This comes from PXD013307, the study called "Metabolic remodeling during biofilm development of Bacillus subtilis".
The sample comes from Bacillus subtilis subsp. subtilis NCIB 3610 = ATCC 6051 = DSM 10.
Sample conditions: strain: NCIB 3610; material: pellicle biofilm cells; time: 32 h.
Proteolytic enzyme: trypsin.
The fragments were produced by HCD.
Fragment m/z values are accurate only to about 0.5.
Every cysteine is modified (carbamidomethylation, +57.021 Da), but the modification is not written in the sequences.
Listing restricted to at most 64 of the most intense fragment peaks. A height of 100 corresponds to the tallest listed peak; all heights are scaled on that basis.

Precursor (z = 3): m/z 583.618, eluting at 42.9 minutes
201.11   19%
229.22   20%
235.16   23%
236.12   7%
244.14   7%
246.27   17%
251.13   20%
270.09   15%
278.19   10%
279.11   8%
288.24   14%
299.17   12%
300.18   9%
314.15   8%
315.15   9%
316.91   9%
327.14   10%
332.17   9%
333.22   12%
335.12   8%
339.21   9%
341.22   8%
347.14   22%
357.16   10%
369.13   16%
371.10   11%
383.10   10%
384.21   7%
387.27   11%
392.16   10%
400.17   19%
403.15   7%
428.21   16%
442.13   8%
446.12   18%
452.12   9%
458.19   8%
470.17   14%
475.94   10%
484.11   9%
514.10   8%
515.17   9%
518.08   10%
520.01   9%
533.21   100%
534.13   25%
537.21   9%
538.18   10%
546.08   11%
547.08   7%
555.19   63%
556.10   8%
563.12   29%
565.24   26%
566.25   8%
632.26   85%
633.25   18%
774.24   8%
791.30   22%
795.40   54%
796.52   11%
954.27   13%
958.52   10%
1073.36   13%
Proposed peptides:
  VEYNGLDYYVGETVK, 0.99
PTMs: none
Elemental formula: C80H117N17O27
Monoisotopic mass: 1747.8305 Da
Matched intensity: 50%
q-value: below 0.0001
Source protein: Actin-like segregation protein (alfA, S5DTP8)
Residues: 48-62
Protein's organism: Bacillus subtilis
Observed mass: 1747.832 Da
Matched peaks: a2 = 201.11, b2 or y2-17 = 229.22, y2 = 246.27, y3 = 347.14, b7-18(2+) = 387.27, b3 = 392.16, y4-18 = 458.19, y5-18 = 515.17, y5 = 533.21, y5 13C = 534.13, y9(2+) = 537.21, b5-17 = 546.08, b5 = 563.12, y6 = 632.26, y6 13C = 633.25, b7-17 = 774.24, b7 = 791.30, y7 = 795.40, y7 13C = 796.52, b8 = 954.27, y8 = 958.52, y9 = 1073.36